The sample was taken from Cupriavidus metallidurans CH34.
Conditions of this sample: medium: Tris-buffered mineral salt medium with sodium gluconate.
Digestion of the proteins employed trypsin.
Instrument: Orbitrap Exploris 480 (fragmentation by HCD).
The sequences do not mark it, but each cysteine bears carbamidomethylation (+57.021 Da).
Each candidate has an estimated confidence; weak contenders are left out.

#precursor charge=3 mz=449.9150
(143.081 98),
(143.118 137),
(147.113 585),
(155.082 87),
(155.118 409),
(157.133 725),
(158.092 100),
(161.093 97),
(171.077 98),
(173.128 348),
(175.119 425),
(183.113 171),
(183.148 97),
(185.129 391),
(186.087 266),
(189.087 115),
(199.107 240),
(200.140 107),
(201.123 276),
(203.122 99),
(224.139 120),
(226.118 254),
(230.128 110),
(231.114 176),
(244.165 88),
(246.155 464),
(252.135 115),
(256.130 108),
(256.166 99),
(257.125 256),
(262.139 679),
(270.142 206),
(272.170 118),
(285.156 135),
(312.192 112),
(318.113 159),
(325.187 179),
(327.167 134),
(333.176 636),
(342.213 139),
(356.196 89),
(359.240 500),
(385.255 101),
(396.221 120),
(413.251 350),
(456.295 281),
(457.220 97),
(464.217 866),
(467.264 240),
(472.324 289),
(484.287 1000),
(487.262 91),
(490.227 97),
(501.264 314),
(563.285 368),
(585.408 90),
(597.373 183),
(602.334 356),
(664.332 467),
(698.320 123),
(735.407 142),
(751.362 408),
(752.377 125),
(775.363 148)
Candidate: KVNAAISTVMADK
Probability correct: 99%
Modified residues: none
Molecular formula: C57H102N16O19S
Calculated monoisotopic mass: 1346.7228 Da
Error: +0.3 ppm
Matched intensity: 45%
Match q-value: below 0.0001
Protein: Extra-cytoplasmic solute receptor (bug, Q1LBX6)
Taxon: Cupriavidus metallidurans
Order not shown by the fragments: K1-N3
Ions assigned:
- y1, 147.11
- internal AAI, 256.17
- internal NAA, 257.13
- y2, 262.14
- internal VNA, 285.16
- internal MAD, 318.11
- b3-NH3, 325.19
- y3, 333.18
- b3, 342.21
- a4, 385.26
- b4-NH3, 396.22
- b4, 413.25
- a5, 456.30
- y4, 464.22
- b5-NH3, 467.26
- b5, 484.29
- y5, 563.29
- b6, 597.37
- y6, 664.33
- y7, 751.36